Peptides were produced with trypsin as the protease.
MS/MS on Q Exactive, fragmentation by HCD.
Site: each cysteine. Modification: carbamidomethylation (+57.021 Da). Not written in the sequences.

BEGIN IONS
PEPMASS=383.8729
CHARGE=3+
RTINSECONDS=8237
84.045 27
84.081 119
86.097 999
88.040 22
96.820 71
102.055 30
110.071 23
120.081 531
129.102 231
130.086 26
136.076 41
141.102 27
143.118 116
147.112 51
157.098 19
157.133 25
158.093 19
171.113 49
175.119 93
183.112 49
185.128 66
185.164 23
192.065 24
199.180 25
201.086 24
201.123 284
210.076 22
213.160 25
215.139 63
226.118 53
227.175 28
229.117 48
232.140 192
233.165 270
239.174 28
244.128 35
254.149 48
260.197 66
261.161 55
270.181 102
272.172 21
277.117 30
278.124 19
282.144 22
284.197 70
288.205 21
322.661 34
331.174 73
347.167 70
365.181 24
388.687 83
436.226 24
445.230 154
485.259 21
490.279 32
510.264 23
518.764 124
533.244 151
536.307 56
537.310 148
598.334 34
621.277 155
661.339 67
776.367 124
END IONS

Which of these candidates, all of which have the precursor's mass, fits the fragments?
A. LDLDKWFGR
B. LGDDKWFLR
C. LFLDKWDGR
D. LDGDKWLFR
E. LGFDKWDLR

The answer is C, LFLDKWDGR. Number of matched b and y ions: 4 for A, 4 for B, 11 for C, 3 for D and 4 for E.

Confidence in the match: near certain, 99%
Assigned peaks:
K-NH3 immonium: 84.081
L/I immonium: 86.097
D immonium: 88.040
F immonium: 120.081
y1-NH3: 158.093
y1: 175.119
internal LD-CO: 201.123
internal LD: 229.117
y2: 232.140
a2: 233.165
internal DK: 244.128
b2: 261.161
y5-NH3++: 322.661
y5++: 331.174
y3: 347.167
y6++: 388.687
y7-H2O++: 436.226
y7++: 445.230
y8++: 518.764
y4: 533.244
y5: 661.339
y6: 776.367